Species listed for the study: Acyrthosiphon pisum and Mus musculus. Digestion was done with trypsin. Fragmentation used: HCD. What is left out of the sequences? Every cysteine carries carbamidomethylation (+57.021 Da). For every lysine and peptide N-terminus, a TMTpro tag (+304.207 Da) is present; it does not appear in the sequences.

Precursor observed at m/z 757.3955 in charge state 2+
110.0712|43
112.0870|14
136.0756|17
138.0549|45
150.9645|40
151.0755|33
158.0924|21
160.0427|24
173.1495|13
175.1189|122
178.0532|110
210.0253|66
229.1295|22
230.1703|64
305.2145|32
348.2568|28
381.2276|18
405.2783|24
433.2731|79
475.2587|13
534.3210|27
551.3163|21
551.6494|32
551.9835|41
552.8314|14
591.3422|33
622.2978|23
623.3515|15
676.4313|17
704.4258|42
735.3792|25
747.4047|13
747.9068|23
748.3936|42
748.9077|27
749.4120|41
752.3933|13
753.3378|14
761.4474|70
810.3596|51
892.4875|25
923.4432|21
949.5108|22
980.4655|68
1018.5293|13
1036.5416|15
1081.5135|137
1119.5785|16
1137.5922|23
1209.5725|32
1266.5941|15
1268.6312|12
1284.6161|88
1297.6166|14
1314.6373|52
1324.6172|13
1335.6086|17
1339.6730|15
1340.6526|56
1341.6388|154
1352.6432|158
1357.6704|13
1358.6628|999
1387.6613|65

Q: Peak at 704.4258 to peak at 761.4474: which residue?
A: That is a gap of 57.0216, so it matches glycine (G) (residue mass 57.0215).

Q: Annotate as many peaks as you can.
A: 112.0870 imm. R-17, 158.0924 y1-17, 175.1189 y1, 229.1295 y2-17, 305.2145 cleaved tag, 405.2783 a1, 433.2731 b1, 534.3210 b2, 591.3422 b3, 622.2978 y6, 676.4313 a4, 704.4258 b4, 748.3936 prec-18^2+, 753.3378 y7, 761.4474 b5, 810.3596 y8, 892.4875 b6, 923.4432 y9, 949.5108 b7, 980.4655 y10, 1018.5293 b8-18, 1036.5416 b8, 1081.5135 y11, 1119.5785 b9-18, 1137.5922 b9, 1268.6312 b10, 1339.6730 b11

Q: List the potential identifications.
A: QTGLGMGSTMAR
P(correct): 0.99
Alternative assignments: -

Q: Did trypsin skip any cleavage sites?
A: Missed cleavages: none.